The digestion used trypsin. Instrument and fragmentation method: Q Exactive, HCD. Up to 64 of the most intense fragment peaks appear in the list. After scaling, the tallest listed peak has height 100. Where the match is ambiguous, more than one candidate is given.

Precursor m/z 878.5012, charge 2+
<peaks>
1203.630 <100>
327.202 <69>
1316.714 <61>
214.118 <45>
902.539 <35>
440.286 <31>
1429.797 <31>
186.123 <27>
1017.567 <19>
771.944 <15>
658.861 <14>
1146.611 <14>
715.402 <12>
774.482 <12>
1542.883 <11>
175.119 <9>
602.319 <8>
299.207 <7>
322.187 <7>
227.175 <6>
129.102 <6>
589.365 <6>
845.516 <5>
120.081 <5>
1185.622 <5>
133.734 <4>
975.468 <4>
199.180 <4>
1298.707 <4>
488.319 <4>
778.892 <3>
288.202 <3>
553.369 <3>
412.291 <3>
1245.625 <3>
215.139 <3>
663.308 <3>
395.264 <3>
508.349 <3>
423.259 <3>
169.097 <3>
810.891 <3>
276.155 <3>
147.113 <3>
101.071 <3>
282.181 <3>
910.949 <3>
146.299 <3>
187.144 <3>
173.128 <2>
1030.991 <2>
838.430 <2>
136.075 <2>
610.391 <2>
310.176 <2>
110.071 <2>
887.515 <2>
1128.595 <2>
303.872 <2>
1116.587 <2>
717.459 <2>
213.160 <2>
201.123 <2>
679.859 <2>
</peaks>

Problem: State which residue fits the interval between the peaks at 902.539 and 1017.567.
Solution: Gap: 115.028 | Match: aspartate (D) | Residue mass: 115.027

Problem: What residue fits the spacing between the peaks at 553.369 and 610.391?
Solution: The gap is 57.022, which matches glycine (G), residue mass 57.021.

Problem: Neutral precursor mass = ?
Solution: The value is 1754.988 Da, the product of (m/z − 1.00728) and 2.

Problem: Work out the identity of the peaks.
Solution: y_1 +R (175.119), y_2 +I (288.202), y_4 +SL (488.319), y_5 +T (589.365), y_6 +K (717.459), y_7 +G (774.482), y_8 +A (845.516), y_8++ (423.259), y_9 +G (902.539), y_10 +D (1017.567), y_11 +E (1146.611), y_12 +G (1203.630), y_12++ (602.319), y_13 +L (1316.714), y_13++ (658.861), y_14 +L (1429.797), y_14++ (715.402), y_15 +L (1542.883), y_15++ (771.944), b_2 +NV (214.118), b_3 +L (327.202), b_4 +L (440.286), b_5 +L (553.369), b_6 +G (610.391), y_11-H2O (1128.595), y_12-H2O (1185.622), y_13-H2O (1298.707), b_3-NH3 (310.176), a_2 (186.123), a_3 (299.207), a_4 (412.291), internal SL-CO (173.128), internal LL-CO (199.180), internal SL (201.123), internal VL (213.160), internal LL (227.175)

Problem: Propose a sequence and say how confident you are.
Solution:
* NVLLLGEDGAGKTSLIR	high

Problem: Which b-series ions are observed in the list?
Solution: b2, b3, b4, b5 and b6.

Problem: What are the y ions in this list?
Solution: y1, y2, y4, y5, y6, y7, y8, y9, y10, y11, y12, y13, y14 and y15.